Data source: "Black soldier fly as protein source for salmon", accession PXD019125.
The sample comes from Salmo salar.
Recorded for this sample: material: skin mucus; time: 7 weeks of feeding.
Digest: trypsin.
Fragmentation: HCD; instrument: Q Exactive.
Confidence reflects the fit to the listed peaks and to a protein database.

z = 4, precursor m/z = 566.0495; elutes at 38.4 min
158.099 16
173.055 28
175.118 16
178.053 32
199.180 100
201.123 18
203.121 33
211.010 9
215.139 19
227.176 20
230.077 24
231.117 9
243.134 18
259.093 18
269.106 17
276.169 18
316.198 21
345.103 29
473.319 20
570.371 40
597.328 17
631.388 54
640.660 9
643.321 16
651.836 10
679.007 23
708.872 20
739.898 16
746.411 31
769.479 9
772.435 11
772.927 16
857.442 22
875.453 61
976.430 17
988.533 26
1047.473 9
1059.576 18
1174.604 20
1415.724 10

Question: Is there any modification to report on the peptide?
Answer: No, there is none to report.

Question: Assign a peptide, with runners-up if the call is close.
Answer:
#1 LLDGGDFKLQDALEDQRTVK - near certain, 99%

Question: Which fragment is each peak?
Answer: 631.388 y5; 316.198 y5^2; 746.411 y6 +D; 875.453 y7 +E; 988.533 y8 +L; 1059.576 y9 +A; 1174.604 y10 +D; 651.836 y11^2 +Q; 1415.724 y12 +L; 772.435 y13^2 +K; 640.660 y17^3; 679.007 y18^3 +D; 227.176 b2 +LL; 857.442 y7-H2O; 643.321 y11-NH3^2; 199.180 a2; 173.055 int DG; 201.123 int TV; 215.139 int LE-CO; 230.077 int DGG; 243.134 int LE; 276.169 int FK; 345.103 int DGGD

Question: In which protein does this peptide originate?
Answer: Keratin, type I cytoskeletal 18 (LOC106572756, A0A1S3MHK7), residues 392 to 411 (other genes whose proteins hold it: 1).